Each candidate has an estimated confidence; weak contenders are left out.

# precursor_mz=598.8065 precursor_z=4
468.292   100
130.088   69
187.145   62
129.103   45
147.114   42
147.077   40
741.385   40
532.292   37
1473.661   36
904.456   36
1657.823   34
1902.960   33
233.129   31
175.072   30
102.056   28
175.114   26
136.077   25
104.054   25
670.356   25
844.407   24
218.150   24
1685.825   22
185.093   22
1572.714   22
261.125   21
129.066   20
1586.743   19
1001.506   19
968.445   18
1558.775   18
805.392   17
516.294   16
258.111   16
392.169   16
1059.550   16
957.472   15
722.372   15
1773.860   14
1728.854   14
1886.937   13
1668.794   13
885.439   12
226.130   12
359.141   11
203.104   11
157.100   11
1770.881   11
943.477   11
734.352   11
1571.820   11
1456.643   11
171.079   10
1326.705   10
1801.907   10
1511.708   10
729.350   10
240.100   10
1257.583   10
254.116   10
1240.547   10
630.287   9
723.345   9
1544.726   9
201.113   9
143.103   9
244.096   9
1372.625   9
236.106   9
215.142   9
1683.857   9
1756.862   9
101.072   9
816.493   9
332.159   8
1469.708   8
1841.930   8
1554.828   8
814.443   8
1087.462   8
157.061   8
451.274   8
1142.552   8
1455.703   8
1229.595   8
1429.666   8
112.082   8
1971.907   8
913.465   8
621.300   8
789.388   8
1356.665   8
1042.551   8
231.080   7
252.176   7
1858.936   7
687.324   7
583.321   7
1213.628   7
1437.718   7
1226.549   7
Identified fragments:
147.114,y1
218.150,y2
816.493,y7
1801.907,y15
1902.960,y16
175.072,b2
129.103,y1-H2O
130.088,y1-NH3
1042.551,y9-NH3
1554.828,y13-NH3
943.477,y16-NH3++
157.061,b2-H2O
258.111,b3-H2O
1429.666,b13-H2O
147.077,a2
101.072,imm(Q)
102.056,imm(E)
Hits:
* SSTTLTDDQIRDNERTEVLAK 90%
PTMs: none
Calculated mass: 2391.1878 Da
Matched intensity: 24%
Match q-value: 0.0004
Protein match: Gamma-glutamyl phosphate reductase (proA, P0C1E0)
Position in protein: 2-22
Species: Corynebacterium glutamicum
Measured neutral mass: 2391.197 Da
Residues whose order the peaks leave open: T3-L5, D7-E14, R15-L19

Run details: The sample under study is from Corynebacterium glutamicum ATCC 13032. Recorded for this sample: strain: ATCC 13032; genotype: wild type; material: cells; medium: glucose minimal medium; time: late exponential phase; treatment: regular iron; dose: 36 µM iron. Digestion was done with trypsin. The measurements were made on TripleTOF 6600.